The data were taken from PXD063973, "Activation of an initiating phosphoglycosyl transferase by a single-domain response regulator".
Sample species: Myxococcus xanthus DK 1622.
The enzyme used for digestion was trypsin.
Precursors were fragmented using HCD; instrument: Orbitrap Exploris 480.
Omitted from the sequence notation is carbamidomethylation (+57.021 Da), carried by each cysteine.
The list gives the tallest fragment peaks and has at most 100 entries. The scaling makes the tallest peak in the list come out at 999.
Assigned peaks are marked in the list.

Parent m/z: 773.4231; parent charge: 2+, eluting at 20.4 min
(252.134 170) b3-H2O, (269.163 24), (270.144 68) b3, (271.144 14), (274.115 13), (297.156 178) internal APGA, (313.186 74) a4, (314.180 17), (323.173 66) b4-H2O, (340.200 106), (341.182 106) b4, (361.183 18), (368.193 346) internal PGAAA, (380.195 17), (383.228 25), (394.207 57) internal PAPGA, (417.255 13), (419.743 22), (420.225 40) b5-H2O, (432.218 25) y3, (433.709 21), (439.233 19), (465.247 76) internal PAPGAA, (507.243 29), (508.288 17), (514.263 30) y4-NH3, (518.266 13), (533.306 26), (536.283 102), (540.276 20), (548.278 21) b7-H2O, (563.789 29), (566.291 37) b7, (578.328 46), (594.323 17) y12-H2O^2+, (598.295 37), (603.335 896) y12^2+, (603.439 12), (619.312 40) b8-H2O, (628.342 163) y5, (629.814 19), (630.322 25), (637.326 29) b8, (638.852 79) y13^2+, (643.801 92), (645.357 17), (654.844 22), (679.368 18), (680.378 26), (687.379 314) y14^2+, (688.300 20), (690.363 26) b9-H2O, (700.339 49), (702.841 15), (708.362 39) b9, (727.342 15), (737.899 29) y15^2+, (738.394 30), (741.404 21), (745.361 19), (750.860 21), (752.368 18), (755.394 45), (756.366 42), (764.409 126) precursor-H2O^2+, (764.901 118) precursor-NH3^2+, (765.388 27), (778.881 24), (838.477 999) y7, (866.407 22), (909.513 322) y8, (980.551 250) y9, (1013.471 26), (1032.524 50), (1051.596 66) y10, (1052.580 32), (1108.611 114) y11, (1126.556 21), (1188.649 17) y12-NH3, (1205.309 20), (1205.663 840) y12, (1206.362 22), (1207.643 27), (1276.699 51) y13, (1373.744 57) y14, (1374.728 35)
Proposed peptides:
  ATPAPGAAAPLPVQER	99%
Formula: C68H112N20O21
Precursor error: +0.4 ppm
Share of listed intensity explained: 80%
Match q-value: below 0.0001
Protein match: Non-ribosomal peptide synthetase/polyketide synthase (MXAN_3779, Q1D5W2)
Neutral mass: 1544.832 Da
Residues whose order the peaks leave open: P10-L11, P12-V13, Q14-R16